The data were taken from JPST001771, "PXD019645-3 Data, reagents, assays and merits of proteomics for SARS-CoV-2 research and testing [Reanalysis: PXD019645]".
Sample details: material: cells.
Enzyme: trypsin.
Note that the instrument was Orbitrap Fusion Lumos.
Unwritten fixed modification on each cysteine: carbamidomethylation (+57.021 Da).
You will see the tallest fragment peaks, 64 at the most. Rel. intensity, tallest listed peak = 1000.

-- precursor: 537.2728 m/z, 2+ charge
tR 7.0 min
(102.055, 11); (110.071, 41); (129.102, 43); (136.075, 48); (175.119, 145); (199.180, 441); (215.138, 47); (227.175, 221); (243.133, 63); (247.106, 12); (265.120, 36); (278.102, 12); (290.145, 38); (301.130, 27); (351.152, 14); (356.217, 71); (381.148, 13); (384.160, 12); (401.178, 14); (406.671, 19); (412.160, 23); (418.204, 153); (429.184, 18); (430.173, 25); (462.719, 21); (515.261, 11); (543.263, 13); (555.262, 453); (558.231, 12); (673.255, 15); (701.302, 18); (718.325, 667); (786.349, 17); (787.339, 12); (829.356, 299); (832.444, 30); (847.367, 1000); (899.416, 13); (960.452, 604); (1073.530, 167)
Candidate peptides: {"LIEWENNR": "45%", "LLEWENNR": "45%", "LIEWNENR": "5%"}
Precursor neutral mass: 1072.531 Da
Peak assignments (top candidate): 175.119 is y1, 718.325 is y5, 847.367 is y6, 960.452 is y7, 227.175 is b2, 356.217 is b3, 899.416 is b7, 701.302 is y5-NH3, 351.152 is y5-NH3^2, 829.356 is y6-H2O, 199.180 is a2, 1073.530 is p, 215.138 is int IE-CO, 243.133 is int IE, 412.160 is int WEN-H2O, 430.173 is int WEN, 102.055 is imm E